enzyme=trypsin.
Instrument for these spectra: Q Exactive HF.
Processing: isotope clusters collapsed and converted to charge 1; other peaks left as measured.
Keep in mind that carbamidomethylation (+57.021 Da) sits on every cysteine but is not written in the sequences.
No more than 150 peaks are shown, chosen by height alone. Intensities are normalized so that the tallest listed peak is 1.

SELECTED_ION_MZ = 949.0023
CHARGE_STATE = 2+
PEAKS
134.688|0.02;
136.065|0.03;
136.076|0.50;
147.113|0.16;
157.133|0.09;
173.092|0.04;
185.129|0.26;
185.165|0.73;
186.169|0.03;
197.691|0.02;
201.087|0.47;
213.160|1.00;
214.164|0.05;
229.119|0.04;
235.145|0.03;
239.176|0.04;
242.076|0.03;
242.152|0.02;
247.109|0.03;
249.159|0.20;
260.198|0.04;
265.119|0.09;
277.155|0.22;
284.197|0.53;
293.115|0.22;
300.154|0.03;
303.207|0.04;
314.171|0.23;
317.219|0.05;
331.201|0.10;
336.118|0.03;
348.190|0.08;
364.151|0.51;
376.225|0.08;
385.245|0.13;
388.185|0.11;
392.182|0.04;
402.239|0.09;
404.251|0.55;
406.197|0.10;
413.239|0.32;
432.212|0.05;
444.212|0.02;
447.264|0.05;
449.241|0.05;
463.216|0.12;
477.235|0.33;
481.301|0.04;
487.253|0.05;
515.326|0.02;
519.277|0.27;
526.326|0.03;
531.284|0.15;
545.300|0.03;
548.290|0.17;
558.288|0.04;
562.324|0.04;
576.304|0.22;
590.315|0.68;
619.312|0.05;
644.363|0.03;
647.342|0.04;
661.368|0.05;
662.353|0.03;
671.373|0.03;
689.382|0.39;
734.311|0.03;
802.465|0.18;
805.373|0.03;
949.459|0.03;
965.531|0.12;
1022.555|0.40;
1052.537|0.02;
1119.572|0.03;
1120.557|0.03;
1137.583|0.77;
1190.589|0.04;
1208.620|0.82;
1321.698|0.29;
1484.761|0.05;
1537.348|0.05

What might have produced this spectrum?
VLAEYLAN[Deamidated]GYLVADSGLK
Estimated confidence: confident, 99%

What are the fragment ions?
b(2) at 213.160, b(11) at 1208.620, y(11) at 1137.583, a(2) at 185.165, y(6) at 590.315, y(4) at 404.251, b(3) at 284.197, int AEY at 364.151, immonium Y at 136.076, int AE at 201.087, y(10) at 1022.555, b(6) at 689.382, int LAEY at 477.235, b(4) at 413.239, y(13) at 1321.698, y(5) at 519.277, int LA at 185.129, int LAE at 314.171, b(5) at 576.304, int EY at 293.115, int YL at 277.155, int YL-28 at 249.159, y(8) at 802.465, y(1) at 147.113, a(4) at 385.245, y(9) at 965.531, int YLAN[Deamidated] at 463.216, int EYL-18 at 388.185, int EYL at 406.197, int EY-28 at 265.119, int LA-28 at 157.133, int YLA at 348.190, int YLV at 376.225, y(14) at 1484.761, b(2) isotope at 214.164, y(3) at 317.219, int YLVA at 447.264, y(2) at 260.198, b(5)-18 at 558.288, int AE-28 at 173.092, int LAN[Deamidated] at 300.154, int N[Deamidated]GY at 336.118, y(11)-17 at 1120.557, b(6)-18 at 671.373, y(11)-18 at 1119.572, a(2) isotope at 186.169